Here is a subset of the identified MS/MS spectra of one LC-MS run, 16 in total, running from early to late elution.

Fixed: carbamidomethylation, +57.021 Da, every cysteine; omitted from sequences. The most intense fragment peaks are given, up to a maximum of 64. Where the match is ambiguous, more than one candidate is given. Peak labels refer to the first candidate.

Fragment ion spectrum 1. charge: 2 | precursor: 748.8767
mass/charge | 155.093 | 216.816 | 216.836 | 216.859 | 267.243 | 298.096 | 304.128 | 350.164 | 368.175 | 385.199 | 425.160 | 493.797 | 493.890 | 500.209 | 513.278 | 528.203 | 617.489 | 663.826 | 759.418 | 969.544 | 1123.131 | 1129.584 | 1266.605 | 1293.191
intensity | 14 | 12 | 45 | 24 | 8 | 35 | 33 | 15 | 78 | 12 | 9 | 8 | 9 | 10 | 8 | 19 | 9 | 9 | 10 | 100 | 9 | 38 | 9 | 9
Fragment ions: y6 = 759.418 | y8 = 969.544 | y9 = 1129.584 | b3 = 368.175 | b4 = 528.203 | y4-NH3 = 513.278 | b3-H2O = 350.164 | a4 = 500.209 | int(HC) = 298.096
Putative peptide: MVHCPIQTQVQR
Probability correct: 90%
Modifications: only the fixed ones | Error: +0.0 ppm | Bonds covered: 3 of 11 | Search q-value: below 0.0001 | Source protein: Retinoic acid receptor responder protein 2 (RARRES2, Q29RS5) | Residues: 114-125 | Organism: Bos taurus | Neutral mass: 1495.739 Da

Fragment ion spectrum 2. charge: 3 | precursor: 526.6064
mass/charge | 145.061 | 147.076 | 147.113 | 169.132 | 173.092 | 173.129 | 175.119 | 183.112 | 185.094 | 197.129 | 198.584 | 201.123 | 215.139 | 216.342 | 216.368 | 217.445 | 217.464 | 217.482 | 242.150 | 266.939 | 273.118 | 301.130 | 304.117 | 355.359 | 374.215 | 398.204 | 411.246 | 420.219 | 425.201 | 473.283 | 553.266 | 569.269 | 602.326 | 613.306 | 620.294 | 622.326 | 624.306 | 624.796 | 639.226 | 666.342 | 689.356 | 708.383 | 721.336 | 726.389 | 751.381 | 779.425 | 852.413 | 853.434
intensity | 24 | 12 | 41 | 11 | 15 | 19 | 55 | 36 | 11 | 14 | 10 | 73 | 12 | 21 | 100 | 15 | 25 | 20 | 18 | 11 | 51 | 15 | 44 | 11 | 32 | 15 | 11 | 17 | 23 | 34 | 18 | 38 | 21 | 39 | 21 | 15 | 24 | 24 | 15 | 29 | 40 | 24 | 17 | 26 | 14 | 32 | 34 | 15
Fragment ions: y1 = 175.119 | y3 = 374.215 | y4 = 473.283 | y5 = 602.326 | y6 = 689.356 | y7 = 852.413 | b5 = 613.306 | b6 = 726.389 | b9^2 = 553.266 | b6-H2O = 708.383
Putative peptide: ARQQELYSEVQAR
Probability correct: 99%
Modifications: none | Error: +1.0 ppm | Bonds covered: 7 of 12 | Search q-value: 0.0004 | Source protein: Plectin (PLEC, A0A3Q1MRS3) | Residues: 3384-3396 | Organism: Bos taurus | Neutral mass: 1576.797 Da

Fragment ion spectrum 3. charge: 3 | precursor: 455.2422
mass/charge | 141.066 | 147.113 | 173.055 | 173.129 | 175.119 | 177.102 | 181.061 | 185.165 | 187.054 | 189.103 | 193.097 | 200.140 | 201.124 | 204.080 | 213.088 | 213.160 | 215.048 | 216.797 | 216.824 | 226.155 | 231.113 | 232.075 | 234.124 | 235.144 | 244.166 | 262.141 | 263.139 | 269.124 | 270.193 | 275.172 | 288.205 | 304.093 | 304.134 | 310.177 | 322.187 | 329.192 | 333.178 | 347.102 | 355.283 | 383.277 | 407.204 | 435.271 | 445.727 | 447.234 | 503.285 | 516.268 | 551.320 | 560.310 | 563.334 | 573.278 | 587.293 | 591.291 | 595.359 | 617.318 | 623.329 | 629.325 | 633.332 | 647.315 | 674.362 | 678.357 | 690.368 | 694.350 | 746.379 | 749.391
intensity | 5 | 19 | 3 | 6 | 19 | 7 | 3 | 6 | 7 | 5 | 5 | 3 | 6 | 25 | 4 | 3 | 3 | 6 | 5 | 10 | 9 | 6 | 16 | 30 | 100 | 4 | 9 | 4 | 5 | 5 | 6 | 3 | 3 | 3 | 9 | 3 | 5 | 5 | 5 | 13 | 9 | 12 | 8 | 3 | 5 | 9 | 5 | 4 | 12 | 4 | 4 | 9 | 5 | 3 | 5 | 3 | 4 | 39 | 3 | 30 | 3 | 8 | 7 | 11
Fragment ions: y1 = 147.113 | y2 = 310.177 | y3 = 447.234 | y5 = 674.362 | b3 = 407.204 | b5 = 591.291 | b5-H2O = 573.278
Putative peptide: RSYPSVNIHYK
Probability correct: 90%
Modifications: none | Error: +0.2 ppm | Bonds covered: 6 of 10 | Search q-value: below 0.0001 | Source protein: C-Jun-amino-terminal kinase-interacting protein 3 (MAPK8IP3, M5FKI5) | Residues: 593-603 | Organism: Bos taurus | Neutral mass: 1362.705 Da

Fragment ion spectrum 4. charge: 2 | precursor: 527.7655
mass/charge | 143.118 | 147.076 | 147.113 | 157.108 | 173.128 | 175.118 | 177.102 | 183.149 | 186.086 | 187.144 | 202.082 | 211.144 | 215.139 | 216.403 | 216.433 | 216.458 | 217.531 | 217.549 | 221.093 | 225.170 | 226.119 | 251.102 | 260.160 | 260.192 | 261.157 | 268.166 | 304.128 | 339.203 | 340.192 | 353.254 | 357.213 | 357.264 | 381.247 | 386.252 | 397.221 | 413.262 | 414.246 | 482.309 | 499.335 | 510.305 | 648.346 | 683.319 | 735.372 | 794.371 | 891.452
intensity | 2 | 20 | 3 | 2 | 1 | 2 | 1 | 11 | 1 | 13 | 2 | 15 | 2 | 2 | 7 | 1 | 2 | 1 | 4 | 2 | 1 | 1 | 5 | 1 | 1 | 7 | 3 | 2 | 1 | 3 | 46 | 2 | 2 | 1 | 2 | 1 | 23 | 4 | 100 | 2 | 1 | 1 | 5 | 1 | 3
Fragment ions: y1 = 147.113 | y2 = 260.192 | y5 = 648.346 | y6 = 735.372 | y8 = 891.452 | b2 = 221.093
Putative peptide: YGVSMEQIK
Probability correct: 90%
Modifications: none | Error: -0.0 ppm | Bonds covered: 6 of 8 | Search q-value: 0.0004 | Source protein: LysM and putative peptidoglycan-binding domain-containing protein 2 (LYSMD2, Q1JQA8) | Residues: 89-97 | Organism: Bos taurus | Neutral mass: 1053.516 Da

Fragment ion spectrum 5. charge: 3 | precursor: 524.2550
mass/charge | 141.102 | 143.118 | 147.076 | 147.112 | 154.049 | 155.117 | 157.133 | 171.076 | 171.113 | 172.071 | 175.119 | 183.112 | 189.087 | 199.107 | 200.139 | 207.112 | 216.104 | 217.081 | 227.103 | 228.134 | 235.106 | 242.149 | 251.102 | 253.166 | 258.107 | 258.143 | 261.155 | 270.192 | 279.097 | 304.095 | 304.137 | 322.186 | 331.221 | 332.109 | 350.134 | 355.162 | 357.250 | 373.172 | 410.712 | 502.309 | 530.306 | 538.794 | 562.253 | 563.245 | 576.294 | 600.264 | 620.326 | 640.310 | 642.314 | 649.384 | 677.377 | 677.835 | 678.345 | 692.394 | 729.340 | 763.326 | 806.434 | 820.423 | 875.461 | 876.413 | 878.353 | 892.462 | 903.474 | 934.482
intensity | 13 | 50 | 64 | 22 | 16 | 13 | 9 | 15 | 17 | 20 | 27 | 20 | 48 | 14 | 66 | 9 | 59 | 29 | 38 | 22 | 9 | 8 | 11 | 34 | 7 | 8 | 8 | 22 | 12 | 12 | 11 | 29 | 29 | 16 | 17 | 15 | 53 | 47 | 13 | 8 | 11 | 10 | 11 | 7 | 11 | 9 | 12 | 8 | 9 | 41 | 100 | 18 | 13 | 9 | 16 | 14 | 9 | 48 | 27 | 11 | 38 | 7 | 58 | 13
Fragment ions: y1 = 175.119 | y2 = 331.221 | y7 = 892.462 | y9^2 = 538.794 | y10^2 = 620.326 | y11^2 = 677.835 | b2 = 217.081 | b3 = 332.109 | a2 = 189.087
Putative peptide: SEDYALPSYVDRR
Probability correct: 90%
Modifications: none | Error: +0.5 ppm | Bonds covered: 6 of 12 | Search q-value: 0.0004 | Source protein: Cytochrome c oxidase subunit 4 isoform 1, mitochondrial (COX4I1, P00423) | Residues: 30-42 | Organism: Bos taurus | Neutral mass: 1569.743 Da

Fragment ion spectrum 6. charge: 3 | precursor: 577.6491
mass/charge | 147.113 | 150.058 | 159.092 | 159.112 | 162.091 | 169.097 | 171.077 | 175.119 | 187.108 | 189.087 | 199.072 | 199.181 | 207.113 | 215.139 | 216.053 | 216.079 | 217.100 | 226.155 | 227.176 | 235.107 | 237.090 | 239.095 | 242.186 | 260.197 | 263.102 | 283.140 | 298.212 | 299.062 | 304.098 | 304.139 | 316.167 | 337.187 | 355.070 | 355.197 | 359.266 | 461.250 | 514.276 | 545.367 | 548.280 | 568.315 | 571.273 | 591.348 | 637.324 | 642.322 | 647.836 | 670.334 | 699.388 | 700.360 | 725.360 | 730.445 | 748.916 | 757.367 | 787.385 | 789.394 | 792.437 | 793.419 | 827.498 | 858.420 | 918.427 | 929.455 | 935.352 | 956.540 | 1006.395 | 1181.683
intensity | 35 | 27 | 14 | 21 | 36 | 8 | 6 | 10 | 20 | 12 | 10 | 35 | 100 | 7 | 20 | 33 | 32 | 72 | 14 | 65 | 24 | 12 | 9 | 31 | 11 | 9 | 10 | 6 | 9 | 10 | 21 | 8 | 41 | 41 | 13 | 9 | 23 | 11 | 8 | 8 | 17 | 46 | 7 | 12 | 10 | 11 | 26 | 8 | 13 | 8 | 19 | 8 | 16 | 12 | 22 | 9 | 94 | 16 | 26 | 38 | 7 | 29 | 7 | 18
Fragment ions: y1 = 147.113 | y2 = 260.197 | y3 = 359.266 | y5 = 545.367 | y7 = 730.445 | y8 = 827.498 | y9 = 956.540 | y11 = 1181.683 | y11^2 = 591.348 | y13^2 = 699.388 | y14^2 = 748.916 | y15^2 = 792.437 | b2 = 235.107 | y2-H2O = 242.186 | b2-H2O = 217.100 | b3-H2O = 316.167 | a2 = 207.113 | int(SV-CO) = 159.112 | int(SV-H2O) = 169.097 | int(SV) = 187.108 | int(PK) = 226.155 | int(PGQ) = 283.140 | int(EPK-H2O) = 337.187 | int(EPK) = 355.197
Putative peptide: FSVSEPKEPGQSVVIK
Probability correct: 99%
Modifications: none | Error: +0.2 ppm | Bonds covered: 11 of 15 | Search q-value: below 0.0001 | Source protein: FRAS1-related extracellular matrix protein 2 (FREM2, F1MFH3) | Residues: 2258-2273 | Organism: Bos taurus | Neutral mass: 1729.925 Da

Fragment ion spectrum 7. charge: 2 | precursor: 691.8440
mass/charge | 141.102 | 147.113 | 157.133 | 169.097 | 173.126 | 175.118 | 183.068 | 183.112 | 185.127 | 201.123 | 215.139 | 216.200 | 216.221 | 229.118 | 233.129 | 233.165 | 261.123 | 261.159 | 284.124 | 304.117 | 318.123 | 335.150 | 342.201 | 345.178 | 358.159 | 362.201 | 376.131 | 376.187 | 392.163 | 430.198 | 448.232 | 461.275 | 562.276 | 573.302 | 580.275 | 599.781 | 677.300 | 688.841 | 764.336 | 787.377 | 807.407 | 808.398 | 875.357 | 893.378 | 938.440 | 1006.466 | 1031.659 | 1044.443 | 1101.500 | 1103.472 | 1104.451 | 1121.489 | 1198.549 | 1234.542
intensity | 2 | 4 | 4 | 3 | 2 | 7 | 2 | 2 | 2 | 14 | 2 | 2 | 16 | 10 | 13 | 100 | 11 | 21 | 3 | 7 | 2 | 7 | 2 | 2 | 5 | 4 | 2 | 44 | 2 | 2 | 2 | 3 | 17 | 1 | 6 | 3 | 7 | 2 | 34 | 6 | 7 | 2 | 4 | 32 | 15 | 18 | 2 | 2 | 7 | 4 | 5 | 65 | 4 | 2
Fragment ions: y1 = 147.113 | y3 = 362.201 | y5 = 580.275 | y7 = 807.407 | y8 = 938.440 | y9 = 1101.500 | y10 = 1198.549 | y10^2 = 599.781 | b2 = 185.127 | y3-NH3 = 345.178 | a2 = 157.133
Putative peptide: LAPYMNLSMSQK
Probability correct: 90%
Modifications: none | Error: +0.0 ppm | Bonds covered: 7 of 11 | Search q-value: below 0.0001 | Neutral mass: 1381.673 Da
Further peaks fit a co-eluting peptide: FIDLESDNLCR (2+), giving y1 = 175.118 | b2 = 261.159 | y2 = 335.150 | b3 = 376.187 | y3 = 448.232 | y4 = 562.276 | y5 = 677.300 | y6 = 764.336 | y7 = 893.378 | y9 = 1121.489

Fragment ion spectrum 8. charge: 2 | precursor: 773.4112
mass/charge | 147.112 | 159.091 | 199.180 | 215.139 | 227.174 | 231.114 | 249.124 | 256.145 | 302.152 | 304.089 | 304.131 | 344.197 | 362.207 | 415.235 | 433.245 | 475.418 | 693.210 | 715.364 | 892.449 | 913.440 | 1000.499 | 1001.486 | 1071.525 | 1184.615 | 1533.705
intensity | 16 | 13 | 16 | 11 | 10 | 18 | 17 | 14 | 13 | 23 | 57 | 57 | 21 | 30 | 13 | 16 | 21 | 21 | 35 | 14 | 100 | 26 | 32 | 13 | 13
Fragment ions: y1 = 147.112 | y7 = 715.364 | y10 = 1000.499 | y11 = 1071.525 | y12 = 1184.615 | b2 = 249.124 | b3 = 362.207 | b2-H2O = 231.114 | b3-H2O = 344.197 | int(LL-CO) = 199.180 | int(TL) = 215.139 | int(LL) = 227.174
Putative peptide: FTLLAPTSPGDTTPK
Probability correct: 90%
Modifications: none | Error: -0.5 ppm | Bonds covered: 6 of 14 | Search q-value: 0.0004 | Source protein: Mannosyl-oligosaccharide glucosidase (MOGS, A0A3Q1M9D9) | Residues: 242-256 | Organism: Bos taurus | Neutral mass: 1544.808 Da

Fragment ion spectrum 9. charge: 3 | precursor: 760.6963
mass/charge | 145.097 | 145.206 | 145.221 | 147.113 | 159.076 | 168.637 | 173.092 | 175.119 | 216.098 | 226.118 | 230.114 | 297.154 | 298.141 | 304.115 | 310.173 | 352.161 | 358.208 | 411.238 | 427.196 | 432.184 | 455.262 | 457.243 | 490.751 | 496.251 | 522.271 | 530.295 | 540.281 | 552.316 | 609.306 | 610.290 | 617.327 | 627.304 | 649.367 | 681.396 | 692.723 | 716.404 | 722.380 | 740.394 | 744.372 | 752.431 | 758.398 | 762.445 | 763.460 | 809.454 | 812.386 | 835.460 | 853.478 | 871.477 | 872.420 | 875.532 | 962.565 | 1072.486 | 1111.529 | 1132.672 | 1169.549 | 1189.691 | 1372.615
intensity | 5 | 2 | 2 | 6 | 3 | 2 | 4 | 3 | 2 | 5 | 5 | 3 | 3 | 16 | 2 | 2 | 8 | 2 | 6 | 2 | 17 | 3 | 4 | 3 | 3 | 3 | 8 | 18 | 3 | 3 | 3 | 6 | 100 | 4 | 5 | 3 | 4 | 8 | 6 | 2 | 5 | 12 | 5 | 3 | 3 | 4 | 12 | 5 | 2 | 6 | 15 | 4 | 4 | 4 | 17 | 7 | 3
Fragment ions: y1 = 147.113 | y2 = 310.173 | y3 = 457.243 | y7 = 872.420 | y9 = 1072.486 | y10 = 1169.549 | b9^2 = 490.751 | b10 = 1111.529
Putative peptide: GNKPDFHLAMPAEQAESFYK
Probability correct: 90%
Modifications: none | Error: -0.5 ppm | Bonds covered: 7 of 19 | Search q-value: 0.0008 | Source protein: D-aminoacyl-tRNA deacylase 1 (DTD1, Q2T9V8) | Residues: 88-107 | Organism: Bos taurus | Neutral mass: 2279.067 Da
Further peaks fit a co-eluting peptide: TAGTGGLSLLPPPPGGK (2+), giving b2 = 173.092 | b3 = 230.114 | y4 = 358.208 | y5 = 455.262 | y6 = 552.316 | y7 = 649.367 | b9 = 758.398 | y8 = 762.445 | y9 = 875.532 | y10 = 962.565 | y12 = 1132.672 | y13 = 1189.691

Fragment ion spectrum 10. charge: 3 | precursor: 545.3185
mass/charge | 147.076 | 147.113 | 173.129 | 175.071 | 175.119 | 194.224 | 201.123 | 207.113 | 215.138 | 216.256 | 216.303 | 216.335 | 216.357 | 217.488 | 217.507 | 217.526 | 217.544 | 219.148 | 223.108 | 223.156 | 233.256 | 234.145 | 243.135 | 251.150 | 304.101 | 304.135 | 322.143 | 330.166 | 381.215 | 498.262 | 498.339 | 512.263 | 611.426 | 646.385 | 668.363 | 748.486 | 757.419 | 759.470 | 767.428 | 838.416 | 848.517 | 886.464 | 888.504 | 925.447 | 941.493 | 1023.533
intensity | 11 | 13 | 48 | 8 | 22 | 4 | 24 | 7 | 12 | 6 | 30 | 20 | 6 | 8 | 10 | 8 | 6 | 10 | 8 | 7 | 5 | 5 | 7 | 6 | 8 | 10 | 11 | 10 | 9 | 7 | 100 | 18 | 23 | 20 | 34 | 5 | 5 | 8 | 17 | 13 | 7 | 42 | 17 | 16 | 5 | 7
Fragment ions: y1 = 175.119 | y4 = 498.339 | y5 = 611.426 | y6 = 748.486 | b2 = 201.123 | b7 = 757.419 | b8 = 886.464 | b9 = 1023.533 | b9^2 = 512.263 | b6-H2O = 668.363 | a2 = 173.129 | int(LT) = 215.138 | int(HL-CO) = 223.156 | int(HL) = 251.150 | int(DLT) = 330.166
Putative peptide: SLRDLTAEHLPLLR
Probability correct: 90%
Modifications: none | Error: +1.5 ppm | Bonds covered: 6 of 13 | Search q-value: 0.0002 | Source protein: m7GpppX diphosphatase (DCPS, Q8MJJ7) | Residues: 229-242 | Organism: Bos taurus | Neutral mass: 1632.934 Da

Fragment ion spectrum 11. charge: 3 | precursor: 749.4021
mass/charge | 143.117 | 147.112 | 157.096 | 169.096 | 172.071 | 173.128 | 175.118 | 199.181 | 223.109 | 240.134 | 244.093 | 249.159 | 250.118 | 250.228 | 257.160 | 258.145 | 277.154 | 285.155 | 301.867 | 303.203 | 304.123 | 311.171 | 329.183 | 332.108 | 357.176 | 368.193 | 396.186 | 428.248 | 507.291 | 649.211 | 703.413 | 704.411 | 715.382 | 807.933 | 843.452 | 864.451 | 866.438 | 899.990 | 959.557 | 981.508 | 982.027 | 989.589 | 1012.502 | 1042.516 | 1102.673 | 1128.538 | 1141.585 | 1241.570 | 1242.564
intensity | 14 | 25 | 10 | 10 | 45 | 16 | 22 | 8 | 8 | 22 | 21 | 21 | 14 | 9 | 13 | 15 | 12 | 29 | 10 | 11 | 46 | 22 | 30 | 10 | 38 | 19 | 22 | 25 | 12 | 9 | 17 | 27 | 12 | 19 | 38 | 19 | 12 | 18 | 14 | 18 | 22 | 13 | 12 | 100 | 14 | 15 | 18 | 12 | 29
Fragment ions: y1 = 175.118 | y8 = 959.557 | y12^2 = 715.382 | y14^2 = 807.933 | y15^2 = 843.452 | y16^2 = 899.990 | y17^2 = 981.508 | b2 = 172.071 | b3 = 285.155 | a3 = 257.160 | int(IQD) = 357.176
Putative peptide: GNIYLAGQNIQDVSLESLRR
Probability correct: 90%
Modifications: none | Error: +1.3 ppm | Bonds covered: 8 of 19 | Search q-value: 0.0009 | Source protein: Iron-sulfur clusters transporter ABCB7, mitochondrial (ABCB7, E1BPL3) | Residues: 527-546 | Organism: Bos taurus | Neutral mass: 2245.184 Da

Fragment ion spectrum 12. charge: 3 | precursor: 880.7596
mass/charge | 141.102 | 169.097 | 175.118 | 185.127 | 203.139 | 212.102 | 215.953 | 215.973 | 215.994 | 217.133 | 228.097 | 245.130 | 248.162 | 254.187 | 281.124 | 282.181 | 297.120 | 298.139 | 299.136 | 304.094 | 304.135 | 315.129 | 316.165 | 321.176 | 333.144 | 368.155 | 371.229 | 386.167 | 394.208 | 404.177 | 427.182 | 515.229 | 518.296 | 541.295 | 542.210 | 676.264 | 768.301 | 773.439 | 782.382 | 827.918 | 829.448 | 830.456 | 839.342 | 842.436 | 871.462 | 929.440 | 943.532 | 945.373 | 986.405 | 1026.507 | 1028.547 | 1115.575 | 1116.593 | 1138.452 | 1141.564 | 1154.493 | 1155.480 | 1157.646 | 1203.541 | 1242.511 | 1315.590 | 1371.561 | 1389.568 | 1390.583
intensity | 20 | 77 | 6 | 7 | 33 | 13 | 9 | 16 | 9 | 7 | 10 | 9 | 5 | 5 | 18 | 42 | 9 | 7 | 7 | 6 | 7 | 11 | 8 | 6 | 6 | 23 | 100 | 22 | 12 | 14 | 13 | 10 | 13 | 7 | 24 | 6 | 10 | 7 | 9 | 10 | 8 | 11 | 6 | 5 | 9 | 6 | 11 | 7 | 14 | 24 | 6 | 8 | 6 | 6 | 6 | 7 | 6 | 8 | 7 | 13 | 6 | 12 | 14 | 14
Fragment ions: y3 = 321.176 | y8 = 782.382 | y9 = 929.440 | y10 = 1026.507 | y13 = 1315.590 | b2 = 212.102 | b3 = 299.136 | b3-H2O = 281.124 | b4-H2O = 394.208
Putative peptide: NPSLPSKLDPFESSDPFSSSTVSSK
Probability correct: 90%
Modifications: none | Error: -1.2 ppm | Bonds covered: 7 of 24 | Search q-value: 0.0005 | Source protein: Epidermal growth factor receptor substrate 15-like 1 (EPS15L1, A0A3Q1MMI6) | Residues: 777-801 | Organism: Bos taurus | Neutral mass: 2639.257 Da

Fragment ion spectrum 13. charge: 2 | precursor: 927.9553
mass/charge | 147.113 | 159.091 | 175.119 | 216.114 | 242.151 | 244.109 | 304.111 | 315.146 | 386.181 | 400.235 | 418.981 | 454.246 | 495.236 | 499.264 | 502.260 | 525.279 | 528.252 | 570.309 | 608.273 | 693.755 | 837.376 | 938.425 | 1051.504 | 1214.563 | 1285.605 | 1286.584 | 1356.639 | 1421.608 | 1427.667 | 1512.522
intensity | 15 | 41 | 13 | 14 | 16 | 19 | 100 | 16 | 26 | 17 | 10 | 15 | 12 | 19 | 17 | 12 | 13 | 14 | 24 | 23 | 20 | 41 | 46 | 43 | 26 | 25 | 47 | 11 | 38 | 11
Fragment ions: y1 = 147.113 | y5 = 608.273 | y7 = 837.376 | y8 = 938.425 | y9 = 1051.504 | y10 = 1214.563 | y11 = 1285.605 | y12 = 1356.639 | y13 = 1427.667 | b3 = 242.151 | b5 = 499.264 | b6 = 570.309 | int(GW-CO) = 216.114 | int(GW) = 244.109 | int(GWA) = 315.146 | int(GWAA) = 386.181 | W immonium = 159.091
Putative peptide: ALGWAAAYLTTQNSMEK
Probability correct: 99%
Modifications: none | Error: -1.2 ppm | Bonds covered: 10 of 16 | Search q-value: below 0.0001 | Source protein: TAP binding protein (TAPBP, A0AAA9SIH1) | Residues: 428-444 | Organism: Bos taurus | Neutral mass: 1853.896 Da

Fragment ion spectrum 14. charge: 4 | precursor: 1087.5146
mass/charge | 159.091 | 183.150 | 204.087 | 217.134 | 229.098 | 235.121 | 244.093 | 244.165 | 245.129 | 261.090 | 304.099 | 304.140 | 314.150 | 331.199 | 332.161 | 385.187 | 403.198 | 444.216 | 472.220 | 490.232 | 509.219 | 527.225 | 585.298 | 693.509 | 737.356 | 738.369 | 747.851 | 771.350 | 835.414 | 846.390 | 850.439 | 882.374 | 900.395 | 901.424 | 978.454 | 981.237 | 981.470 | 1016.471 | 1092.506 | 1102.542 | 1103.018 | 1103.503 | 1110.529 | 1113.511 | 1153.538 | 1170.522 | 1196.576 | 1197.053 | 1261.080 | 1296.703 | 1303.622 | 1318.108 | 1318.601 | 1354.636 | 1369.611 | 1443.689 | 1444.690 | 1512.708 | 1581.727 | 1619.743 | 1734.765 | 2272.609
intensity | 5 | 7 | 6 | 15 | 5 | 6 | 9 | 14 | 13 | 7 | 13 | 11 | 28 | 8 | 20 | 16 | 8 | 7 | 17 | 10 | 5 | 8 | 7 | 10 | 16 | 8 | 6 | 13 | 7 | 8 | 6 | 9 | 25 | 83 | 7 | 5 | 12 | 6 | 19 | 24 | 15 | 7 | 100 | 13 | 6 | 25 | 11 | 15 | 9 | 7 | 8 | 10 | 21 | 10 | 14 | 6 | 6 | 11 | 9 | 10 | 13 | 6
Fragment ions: y2 = 244.165 | y3 = 331.199 | y8 = 901.424 | y9 = 1016.471 | y10 = 1113.511 | y11 = 1170.522 | y13 = 1369.611 | y15 = 1619.743 | y16 = 1734.765 | y21^2 = 1102.542 | y23^2 = 1196.576 | y24^2 = 1261.080 | y25^2 = 1318.108 | b2 = 261.090 | b6 = 771.350 | b7 = 900.395 | b9 = 1110.529 | b11 = 1354.636 | b13 = 1512.708 | b17^2 = 978.454 | y28-H2O^2 = 1444.690 | b7-H2O = 882.374 | b9-H2O = 1092.506 | b13-H2O^2 = 747.851 | b14-H2O = 1581.727 | int(PF-CO) = 217.134 | int(PH) = 235.121 | int(NE) = 244.093 | int(PF) = 245.129 | int(PFS-H2O) = 314.150 | int(PFS) = 332.161 | int(PFSA) = 403.198 | int(PFSAS) = 490.232 | int(PHYE) = 527.225 | int(PHYEPI) = 737.356 | y25^2 isotope = 1318.601
Putative peptide: EMLPHYEPIPFSASLNESTPTGITDHIAQGPDPNTEESPK
Probability correct: 90%
Modifications: none | Error: -0.7 ppm | Bonds covered: 19 of 39 | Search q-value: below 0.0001 | Source protein: OCIA domain-containing protein 1 (Ociad1, Q5E948) | Residues: 156-195 | Organism: Bos taurus | Neutral mass: 4346.029 Da

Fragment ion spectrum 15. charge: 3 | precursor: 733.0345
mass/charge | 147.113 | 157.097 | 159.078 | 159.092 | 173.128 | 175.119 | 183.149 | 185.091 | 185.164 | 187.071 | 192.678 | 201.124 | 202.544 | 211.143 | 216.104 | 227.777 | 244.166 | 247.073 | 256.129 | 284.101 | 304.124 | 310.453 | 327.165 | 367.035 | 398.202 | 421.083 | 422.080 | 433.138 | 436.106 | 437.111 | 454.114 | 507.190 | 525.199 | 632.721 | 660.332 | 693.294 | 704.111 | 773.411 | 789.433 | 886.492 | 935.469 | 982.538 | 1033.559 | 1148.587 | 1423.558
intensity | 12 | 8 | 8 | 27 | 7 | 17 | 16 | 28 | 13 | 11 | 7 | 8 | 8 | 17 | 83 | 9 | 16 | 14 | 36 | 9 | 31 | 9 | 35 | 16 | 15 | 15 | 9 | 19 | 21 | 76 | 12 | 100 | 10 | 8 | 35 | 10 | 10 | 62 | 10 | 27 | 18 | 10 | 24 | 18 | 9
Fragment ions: y1 = 175.119 | y5 = 660.332 | y6 = 773.411 | b2 = 185.091 | b3 = 256.129 | b4 = 327.165 | b5 = 398.202 | a2 = 157.097 | W immonium = 159.092
Putative peptide: [Acetyl]-AAAAAVSEAWPELDLAERER
Probability correct: 90%
Modifications: acetylation on the N-terminus | Error: +0.3 ppm | Bonds covered: 7 of 19 | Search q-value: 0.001 | Source protein: Leucine rich repeat containing 47 (LRRC47, A0AAA9TA93) | Residues: 29-48 | Organism: Bos taurus | Neutral mass: 2196.082 Da

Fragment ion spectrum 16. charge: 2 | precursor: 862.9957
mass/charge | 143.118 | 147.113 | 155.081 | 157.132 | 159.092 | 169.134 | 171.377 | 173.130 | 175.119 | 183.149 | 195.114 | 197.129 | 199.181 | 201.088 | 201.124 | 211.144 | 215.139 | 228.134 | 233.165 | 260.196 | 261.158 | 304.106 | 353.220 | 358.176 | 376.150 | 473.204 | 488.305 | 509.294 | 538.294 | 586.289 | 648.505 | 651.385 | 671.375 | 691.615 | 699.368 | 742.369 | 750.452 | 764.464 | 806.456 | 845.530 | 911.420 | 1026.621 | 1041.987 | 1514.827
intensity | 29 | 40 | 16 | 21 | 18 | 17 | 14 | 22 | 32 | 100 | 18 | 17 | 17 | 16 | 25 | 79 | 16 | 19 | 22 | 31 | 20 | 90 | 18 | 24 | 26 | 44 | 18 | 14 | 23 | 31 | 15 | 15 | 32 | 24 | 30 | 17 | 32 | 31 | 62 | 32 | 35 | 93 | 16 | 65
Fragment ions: y1 = 147.113 | y2 = 260.196 | y4 = 488.305 | y10 = 1026.621 | y14 = 1514.827 | y15^2 = 806.456 | b2 = 211.144 | b5 = 586.289 | b6 = 699.368 | a2 = 183.149 | a6 = 671.375 | int(PGVV) = 353.220 | int(PPY) = 358.176 | int(PYD) = 376.150 | int(PPYD) = 473.204
Putative peptide: LPPYDIPGVVSVVELK
Probability correct: 90%
Modifications: none | Error: +0.5 ppm | Bonds covered: 7 of 15 | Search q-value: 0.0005 | Source protein: Nucleoporin 160 (NUP160, F1MZR0) | Residues: 209-224 | Organism: Bos taurus | Neutral mass: 1723.977 Da

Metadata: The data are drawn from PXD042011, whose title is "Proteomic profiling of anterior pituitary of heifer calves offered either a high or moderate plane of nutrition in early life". Taxonomy: Bos taurus. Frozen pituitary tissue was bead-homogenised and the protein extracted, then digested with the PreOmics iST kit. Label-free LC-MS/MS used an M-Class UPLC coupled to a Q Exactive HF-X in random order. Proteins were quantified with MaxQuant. Experimental condition: material: anterior pituitary; time: 21 weeks of age. Proteins were proteolysed with trypsin. The peptide ions were fragmented by HCD.